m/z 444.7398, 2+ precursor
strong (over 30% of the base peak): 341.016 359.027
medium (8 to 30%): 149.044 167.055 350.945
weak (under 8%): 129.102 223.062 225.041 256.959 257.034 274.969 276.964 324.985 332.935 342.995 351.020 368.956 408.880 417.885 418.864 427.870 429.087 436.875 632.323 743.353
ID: KQIDQEK
Match probability: 60%
Lower-ranked matches: another sequence or form (confidence 40%)
Measured neutral mass: 887.465 Da
Annotation:
- 129.102: y1-H2O+
- 632.323: y5+
- 743.353: y6-NH3+

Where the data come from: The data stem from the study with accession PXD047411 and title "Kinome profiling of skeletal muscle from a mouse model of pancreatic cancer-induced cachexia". Sample: Mus musculus. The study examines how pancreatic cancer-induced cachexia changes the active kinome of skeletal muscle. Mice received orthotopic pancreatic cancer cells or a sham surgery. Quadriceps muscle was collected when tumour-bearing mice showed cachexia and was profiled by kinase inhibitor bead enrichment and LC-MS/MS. Quadriceps lysate (1 mg protein) enriched on multiplexed kinase inhibitor beads, then reduced, alkylated and digested with trypsin; C18 cleanup; nanoLC C18 120-min gradient; Orbitrap data-dependent acquisition with HCD. The sample: strain: C57BL/6J; material: quadriceps muscle; extract: multiplexed kinase inhibitor bead enrichment. Protein cleavage by trypsin. Acquisition: HCD on Q Exactive HF.